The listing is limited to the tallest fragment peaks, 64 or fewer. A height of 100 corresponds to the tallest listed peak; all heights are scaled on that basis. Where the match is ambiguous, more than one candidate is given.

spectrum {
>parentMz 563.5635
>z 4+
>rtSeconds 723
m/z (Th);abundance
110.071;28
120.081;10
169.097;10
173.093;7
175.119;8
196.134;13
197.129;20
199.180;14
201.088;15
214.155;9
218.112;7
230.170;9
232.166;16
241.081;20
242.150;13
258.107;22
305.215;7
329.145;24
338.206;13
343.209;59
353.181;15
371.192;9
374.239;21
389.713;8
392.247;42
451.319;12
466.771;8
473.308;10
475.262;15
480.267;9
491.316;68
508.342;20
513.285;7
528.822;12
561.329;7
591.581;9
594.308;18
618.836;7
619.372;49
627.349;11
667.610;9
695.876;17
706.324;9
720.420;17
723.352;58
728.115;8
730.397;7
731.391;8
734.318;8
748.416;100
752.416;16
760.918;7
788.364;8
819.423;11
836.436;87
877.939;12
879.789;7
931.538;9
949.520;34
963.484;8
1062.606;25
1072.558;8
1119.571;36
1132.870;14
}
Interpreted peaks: 175.119 [y1 +R]; 343.209 [y3 +PA]; 480.267 [y4 +H]; 594.308 [y5 +N]; 723.352 [y6 +E]; 836.436 [y7 +L]; 949.520 [y8 +L]; 475.262 [y8 2+]; 1062.606 [y9 +L]; 695.876 [y12 2+ +AEQ]; 752.416 [y13 2+ +I]; 392.247 [b1 +[TMTpro]-S]; 491.316 [b2 +V]; 619.372 [b3 +Q]; 748.416 [b4 +E]; 706.324 [y6-NH3]; 473.308 [b2-H2O]; 731.391 [b4-NH3]; 720.420 [a4]; 169.097 [int(PA)]; 173.093 [int(AE-CO)]; 201.088 [int(AE)]; 214.155 [int(QL-CO)]; 242.150 [int(QL)]; 258.107 [int(QE)]; 329.145 [int(AEQ)]; 353.181 [int(QEI-H2O)]; 371.192 [int(QEI)]; 110.071 [imm H]; 305.215 [intact tag]
Match: [TMTpro]-SVQEIAEQLLLENHPAR (0.99)
Modified residues: a TMTpro tag on the N-terminus; Mass error: -1.9 ppm; Matched intensity: 67%; Bonds covered: 13 of 16; Source protein: Dystonin (DST, Q03001); Protein positions: 757-773

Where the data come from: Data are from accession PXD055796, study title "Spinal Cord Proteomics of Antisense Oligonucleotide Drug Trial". The sample originates from Homo sapiens. Recorded for this sample: run type: fraction series; material: spinal cord tissue; extract: high-pH reversed-phase peptide fraction; fraction: 87. The digesting enzyme was trypsin. Instrument: Orbitrap Astral, HCD.